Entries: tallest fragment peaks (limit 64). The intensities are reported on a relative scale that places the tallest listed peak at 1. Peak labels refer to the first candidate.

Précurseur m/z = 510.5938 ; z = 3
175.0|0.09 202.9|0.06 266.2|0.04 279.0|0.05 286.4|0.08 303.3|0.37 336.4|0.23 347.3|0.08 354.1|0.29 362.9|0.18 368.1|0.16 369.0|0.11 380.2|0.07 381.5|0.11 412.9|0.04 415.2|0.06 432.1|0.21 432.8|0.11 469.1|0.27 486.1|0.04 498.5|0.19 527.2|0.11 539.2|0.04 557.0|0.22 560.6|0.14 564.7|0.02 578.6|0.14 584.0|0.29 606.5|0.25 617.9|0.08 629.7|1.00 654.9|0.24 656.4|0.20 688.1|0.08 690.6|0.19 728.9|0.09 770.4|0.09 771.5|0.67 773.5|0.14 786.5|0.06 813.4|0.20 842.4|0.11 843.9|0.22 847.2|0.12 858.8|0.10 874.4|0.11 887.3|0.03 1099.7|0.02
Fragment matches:
- y1 +R, 175.0
- y2 +K, 303.3
- y3 +Q[Deamidated], 432.1
- y4 +Q, 560.6
- y6 2+ +AQ, 380.2
- y7 +D, 874.4
- b3 +REE, 415.2
- b6 +AAV, 656.4
- b7 +D, 771.5
- b8 +A, 842.4
- b5-H2O, 539.2
- b8-H2O 2+, 412.9
Suggested sequence: REEAAVDAQQQ[Deamidated]KR
Probability correct: 0.85
Competing matches: REEAAVDAQQ[Deamidated]QKR (prob. 0.10)
The doubt is over which residue is modified.
Modified residues: deamidation on Q11; Calculated monoisotopic mass: 1528.7594 Da; Precursor mass error: +0.1 ppm; Share of listed intensity explained: 27%; Protein match: Plectin (PLEC, Q15149); Location: 1541-1553; Organism: Homo sapiens; Measured neutral mass: 1528.760 Da; Stretches of unproven order: R1-E3, A4-V6

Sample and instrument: Sample organism: Homo sapiens. Recorded for this sample: strain: MCF-7; material: cells; extract: immunoprecipitate, in-gel trypsin digest. Proteins were cut into peptides with trypsin. Fragment tolerance: 0.5 m/z.